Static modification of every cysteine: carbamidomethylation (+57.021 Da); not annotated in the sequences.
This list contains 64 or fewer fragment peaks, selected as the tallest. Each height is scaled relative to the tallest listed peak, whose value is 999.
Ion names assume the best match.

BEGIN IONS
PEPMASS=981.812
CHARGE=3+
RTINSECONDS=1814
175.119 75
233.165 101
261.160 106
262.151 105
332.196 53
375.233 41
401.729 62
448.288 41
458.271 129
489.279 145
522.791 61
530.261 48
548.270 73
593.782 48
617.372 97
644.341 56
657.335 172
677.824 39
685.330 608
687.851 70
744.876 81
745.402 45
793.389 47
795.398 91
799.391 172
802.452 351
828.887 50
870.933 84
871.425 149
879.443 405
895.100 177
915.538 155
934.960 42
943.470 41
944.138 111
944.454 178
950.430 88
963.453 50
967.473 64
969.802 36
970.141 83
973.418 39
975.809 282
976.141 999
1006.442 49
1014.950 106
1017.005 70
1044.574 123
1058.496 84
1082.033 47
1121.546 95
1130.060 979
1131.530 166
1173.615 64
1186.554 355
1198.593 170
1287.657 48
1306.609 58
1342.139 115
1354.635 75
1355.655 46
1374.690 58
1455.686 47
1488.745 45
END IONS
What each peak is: 175.119 y1 +R; 262.151 y2 +S; 375.233 y3 +I; 489.279 y4 +N; 617.372 y5 +K; 802.452 y7 +GQ; 401.729 y7²⁺; 915.538 y8 +I; 458.271 y8²⁺; 1044.574 y9 +E; 522.791 y9²⁺; 1173.615 y10 +E; 1287.657 y11 +N; 644.341 y11²⁺; 1374.690 y12 +S; 687.851 y12²⁺; 1488.745 y13 +N; 744.876 y13²⁺; 795.398 y14²⁺ +T; 879.443 y16²⁺ +PA; 943.470 y17²⁺ +Q; 1017.005 y18²⁺ +F; 1130.060 y20²⁺ +PE; 1198.593 y21²⁺ +H; 1306.609 y23²⁺ +SE; 1342.139 y24²⁺ +A; 895.100 y24³⁺; 261.160 b2 +IF; 332.196 b3 +A; 548.270 b5 +SE; 685.330 b6 +H; 1058.496 b9 +PEF; 1186.554 b10 +Q; 593.782 b10²⁺; 1354.635 b12 +PA; 677.824 b12²⁺; 1455.686 b13 +T; 828.887 b15²⁺ +NS; 950.430 b17²⁺ +NE; 1014.950 b18²⁺ +E; 870.933 y16-NH3²⁺; 934.960 y17-NH3²⁺; 1121.546 y20-NH3²⁺; 530.261 b5-H2O; 1006.442 b18-NH3²⁺; 233.165 a2; 657.335 a6; 975.809 precursor-H2O³⁺; 976.141 precursor-NH3³⁺
Peptide candidates:
- IFASEHPEFQPATNSNEEIGQKNISR | very high, 99%
Bonds covered: 20 of 25

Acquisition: Sample details: run type: standard. Fragmented by HCD. Sample: chemically synthesised peptides.